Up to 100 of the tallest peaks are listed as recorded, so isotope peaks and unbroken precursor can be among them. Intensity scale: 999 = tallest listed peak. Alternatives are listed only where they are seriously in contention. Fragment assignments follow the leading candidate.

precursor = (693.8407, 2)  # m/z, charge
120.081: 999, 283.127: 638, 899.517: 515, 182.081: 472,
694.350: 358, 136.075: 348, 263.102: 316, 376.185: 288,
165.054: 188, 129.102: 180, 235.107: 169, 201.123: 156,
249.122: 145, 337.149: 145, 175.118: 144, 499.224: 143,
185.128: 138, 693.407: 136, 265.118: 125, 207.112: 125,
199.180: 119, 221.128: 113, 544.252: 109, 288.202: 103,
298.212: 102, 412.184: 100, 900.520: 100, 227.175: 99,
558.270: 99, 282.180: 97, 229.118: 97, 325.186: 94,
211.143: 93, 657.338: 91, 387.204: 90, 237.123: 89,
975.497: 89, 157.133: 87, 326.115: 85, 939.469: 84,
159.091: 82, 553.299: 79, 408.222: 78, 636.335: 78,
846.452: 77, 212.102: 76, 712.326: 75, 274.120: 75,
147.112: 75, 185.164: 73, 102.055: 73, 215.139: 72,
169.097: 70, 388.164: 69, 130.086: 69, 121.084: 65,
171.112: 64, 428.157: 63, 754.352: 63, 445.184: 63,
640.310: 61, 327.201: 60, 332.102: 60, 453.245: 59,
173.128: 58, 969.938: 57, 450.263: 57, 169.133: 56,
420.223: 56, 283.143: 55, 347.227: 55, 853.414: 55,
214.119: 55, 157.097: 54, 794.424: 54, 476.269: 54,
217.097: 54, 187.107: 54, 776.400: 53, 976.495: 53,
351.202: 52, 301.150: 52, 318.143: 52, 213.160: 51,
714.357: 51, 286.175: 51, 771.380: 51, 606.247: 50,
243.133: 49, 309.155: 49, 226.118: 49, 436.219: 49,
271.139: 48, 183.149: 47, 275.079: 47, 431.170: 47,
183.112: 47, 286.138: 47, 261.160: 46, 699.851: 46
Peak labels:
F immonium 120.081
y2 283.127
y1 182.081
Y immonium 136.075
a2 129.102
y2-H2O 265.118
b5 544.252
y3-H2O 412.184
b6 657.338
internal-C[Carbamidomethyl]LI 387.204
b10-H2O 939.469
y7-H2O 712.326
internal-NC[Carbamidomethyl]L 388.164
F immonium M+1 121.084
b8-NH3 754.352
internal-GNC[Carbamidomethyl]L 445.184
b6-NH3 640.310
internal-IGGV 327.201
internal-GNC[Carbamidomethyl] 332.102
b9-NH3 853.414
internal-GGV 214.119
b2 157.097
internal-GGVS 301.150
b7 714.357
b8 771.380
b3 271.139
b4 431.170
Peptide: VGNC[Carbamidomethyl]LIGGVSFTY
Conf.: 99%
Error: +1.4 ppm
Neutral mass: 1385.667 Da
Peptide ends: one end was not made by the enzyme
Stretches of unproven order: V1-G2, V9-F11

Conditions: The analysed material came from Homo sapiens. Conditions of this sample: material: ancient dental calculus. The proteins were cleaved with trypsin.